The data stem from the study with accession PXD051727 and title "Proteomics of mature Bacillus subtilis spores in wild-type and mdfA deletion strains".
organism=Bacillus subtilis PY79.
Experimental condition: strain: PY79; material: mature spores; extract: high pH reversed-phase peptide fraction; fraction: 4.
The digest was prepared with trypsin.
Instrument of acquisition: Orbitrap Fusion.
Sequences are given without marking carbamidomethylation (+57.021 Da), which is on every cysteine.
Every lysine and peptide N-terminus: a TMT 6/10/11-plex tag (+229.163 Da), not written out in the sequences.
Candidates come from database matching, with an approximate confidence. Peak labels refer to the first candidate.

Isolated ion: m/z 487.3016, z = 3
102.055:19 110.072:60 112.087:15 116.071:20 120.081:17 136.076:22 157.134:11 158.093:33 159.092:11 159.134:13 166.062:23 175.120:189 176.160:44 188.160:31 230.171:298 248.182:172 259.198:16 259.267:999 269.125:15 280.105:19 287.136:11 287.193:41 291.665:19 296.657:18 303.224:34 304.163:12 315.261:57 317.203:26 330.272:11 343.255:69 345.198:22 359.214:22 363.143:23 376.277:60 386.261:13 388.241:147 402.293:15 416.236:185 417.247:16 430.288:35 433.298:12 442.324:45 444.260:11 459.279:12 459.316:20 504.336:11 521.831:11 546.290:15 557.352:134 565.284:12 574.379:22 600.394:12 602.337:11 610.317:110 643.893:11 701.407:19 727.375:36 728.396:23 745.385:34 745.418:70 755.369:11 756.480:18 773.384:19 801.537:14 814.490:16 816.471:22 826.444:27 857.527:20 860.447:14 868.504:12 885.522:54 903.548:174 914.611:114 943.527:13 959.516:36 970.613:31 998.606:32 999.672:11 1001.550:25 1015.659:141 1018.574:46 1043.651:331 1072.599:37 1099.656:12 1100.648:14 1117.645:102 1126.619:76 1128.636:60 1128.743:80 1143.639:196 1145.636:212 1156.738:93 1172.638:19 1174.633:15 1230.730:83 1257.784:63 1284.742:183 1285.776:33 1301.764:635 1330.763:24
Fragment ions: immonium E 102.055; immonium R-NH3 112.087; y(1)-NH3 158.093; y(1) 175.120; whole tag 230.171; y(2)-NH3 287.136; y(2) 304.163; a(1) 315.261; b(1) 343.255; y(3) 417.247; b(2) 442.324; y(4) 546.290; b(3) 557.352; int KEL 600.394; int DKE 602.337; int VDKE 701.407; y(5) 903.548; b(4) 914.611; y(6)-NH3 1001.550; a(5) 1015.659; y(6) 1018.574; b(5) 1043.651; y(7) 1117.645; a(6) 1128.743; b(6) 1156.738; a(7) 1257.784; b(7) 1285.776
Match: LVDKELER
ID confidence: 0.99
Other possibilities: none
Monoisotopic mass: 1458.8812 Da | Share of listed intensity explained: 33% | Bonds covered: 7 of 7 | Observed mass: 1458.883 Da | Residues the ladder does not order: none